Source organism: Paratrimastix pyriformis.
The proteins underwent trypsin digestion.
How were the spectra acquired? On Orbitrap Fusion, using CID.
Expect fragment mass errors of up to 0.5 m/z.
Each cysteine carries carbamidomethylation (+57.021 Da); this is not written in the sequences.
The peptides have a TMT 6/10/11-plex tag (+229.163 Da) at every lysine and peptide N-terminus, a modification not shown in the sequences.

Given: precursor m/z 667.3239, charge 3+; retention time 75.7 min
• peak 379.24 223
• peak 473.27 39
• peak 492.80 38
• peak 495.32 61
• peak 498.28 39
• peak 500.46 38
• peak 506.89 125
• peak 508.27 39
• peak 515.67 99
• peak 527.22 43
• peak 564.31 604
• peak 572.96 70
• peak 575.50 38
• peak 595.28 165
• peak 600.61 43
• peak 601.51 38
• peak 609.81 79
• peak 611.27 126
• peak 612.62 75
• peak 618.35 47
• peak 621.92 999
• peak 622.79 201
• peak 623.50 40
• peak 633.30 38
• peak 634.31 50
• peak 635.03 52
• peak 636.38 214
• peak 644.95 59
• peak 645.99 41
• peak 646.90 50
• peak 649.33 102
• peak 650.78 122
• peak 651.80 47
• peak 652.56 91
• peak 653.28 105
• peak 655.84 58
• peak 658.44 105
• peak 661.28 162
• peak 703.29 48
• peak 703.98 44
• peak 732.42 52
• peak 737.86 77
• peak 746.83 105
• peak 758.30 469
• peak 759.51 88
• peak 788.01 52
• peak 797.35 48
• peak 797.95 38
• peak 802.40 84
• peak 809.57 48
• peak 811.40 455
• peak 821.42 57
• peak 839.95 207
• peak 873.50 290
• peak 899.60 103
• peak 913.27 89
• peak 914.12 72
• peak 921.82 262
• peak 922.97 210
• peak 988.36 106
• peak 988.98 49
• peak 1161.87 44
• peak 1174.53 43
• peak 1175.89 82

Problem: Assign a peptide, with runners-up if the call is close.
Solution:
* ERLPTGEDDYSEGFR (very strong, 99%)

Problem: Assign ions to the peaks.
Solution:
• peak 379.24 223 [y3]
• peak 473.27 39 [?]
• peak 492.80 38 [?]
• peak 495.32 61 [?]
• peak 498.28 39 [?]
• peak 500.46 38 [?]
• peak 506.89 125 [b7++]
• peak 508.27 39 [y4]
• peak 515.67 99 [?]
• peak 527.22 43 [?]
• peak 564.31 604 [b8++]
• peak 572.96 70 [?]
• peak 575.50 38 [?]
• peak 595.28 165 [y5]
• peak 600.61 43 [?]
• peak 601.51 38 [?]
• peak 609.81 79 [?]
• peak 611.27 126 [?]
• peak 612.62 75 [?]
• peak 618.35 47 [?]
• peak 621.92 999 [b9++]
• peak 622.79 201 [?]
• peak 623.50 40 [?]
• peak 633.30 38 [?]
• peak 634.31 50 [?]
• peak 635.03 52 [?]
• peak 636.38 214 [?]
• peak 644.95 59 [?]
• peak 645.99 41 [?]
• peak 646.90 50 [?]
• peak 649.33 102 [?]
• peak 650.78 122 [?]
• peak 651.80 47 [?]
• peak 652.56 91 [?]
• peak 653.28 105 [?]
• peak 655.84 58 [?]
• peak 658.44 105 [?]
• peak 661.28 162 [?]
• peak 703.29 48 [?]
• peak 703.98 44 [?]
• peak 732.42 52 [?]
• peak 737.86 77 [?]
• peak 746.83 105 [b11++]
• peak 758.30 469 [y6]
• peak 759.51 88 [?]
• peak 788.01 52 [?]
• peak 797.35 48 [?]
• peak 797.95 38 [?]
• peak 802.40 84 [b12-H2O++]
• peak 809.57 48 [b5-NH3]
• peak 811.40 455 [b12++]
• peak 821.42 57 [y14++]
• peak 839.95 207 [b13++]
• peak 873.50 290 [y7]
• peak 899.60 103 [?]
• peak 913.27 89 [b14++]
• peak 914.12 72 [?]
• peak 921.82 262 [?]
• peak 922.97 210 [?]
• peak 988.36 106 [y8]
• peak 988.98 49 [?]
• peak 1161.87 44 [?]
• peak 1174.53 43 [y10]
• peak 1175.89 82 [?]

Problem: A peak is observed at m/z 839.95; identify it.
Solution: Peak m/z 839.95 -> b13++: the first 13 residues (ERLPTGEDDYSEG), charge 2+.